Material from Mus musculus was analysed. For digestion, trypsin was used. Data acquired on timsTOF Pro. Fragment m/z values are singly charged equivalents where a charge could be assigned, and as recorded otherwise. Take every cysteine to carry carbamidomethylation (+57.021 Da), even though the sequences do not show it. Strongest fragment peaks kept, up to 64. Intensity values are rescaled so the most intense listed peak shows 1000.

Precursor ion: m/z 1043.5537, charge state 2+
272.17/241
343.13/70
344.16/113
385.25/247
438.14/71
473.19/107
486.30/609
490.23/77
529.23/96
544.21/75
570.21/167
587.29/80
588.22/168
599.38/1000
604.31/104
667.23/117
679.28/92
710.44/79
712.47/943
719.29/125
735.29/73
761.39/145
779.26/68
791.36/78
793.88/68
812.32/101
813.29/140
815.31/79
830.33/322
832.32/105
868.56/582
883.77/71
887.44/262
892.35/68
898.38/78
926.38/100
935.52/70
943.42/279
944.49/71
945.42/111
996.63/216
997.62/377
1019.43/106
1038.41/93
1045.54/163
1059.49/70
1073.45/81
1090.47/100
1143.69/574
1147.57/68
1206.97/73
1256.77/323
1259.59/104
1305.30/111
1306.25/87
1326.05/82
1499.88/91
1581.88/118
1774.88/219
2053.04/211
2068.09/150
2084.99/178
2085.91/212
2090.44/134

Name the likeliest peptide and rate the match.
DNQETNQLFQGVLLTLPR [confident, 99%]

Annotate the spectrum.
272.17 is y2+, 385.25 is y3+, 486.30 is y4+, 599.38 is y5+, 712.47 is y6+, 868.56 is y8+, 996.63 is y9+, 1143.69 is y10+, 1256.77 is y11+, 588.22 is b5+, 830.33 is b7+, 943.42 is b8+, 1090.47 is b9+, 570.21 is b5-H2O+, 812.32 is b7-H2O+, 813.29 is b7-NH3+, 926.38 is b8-NH3+, 1073.45 is b9-NH3+, 344.16 is internal TNQ, 473.19 is internal NQET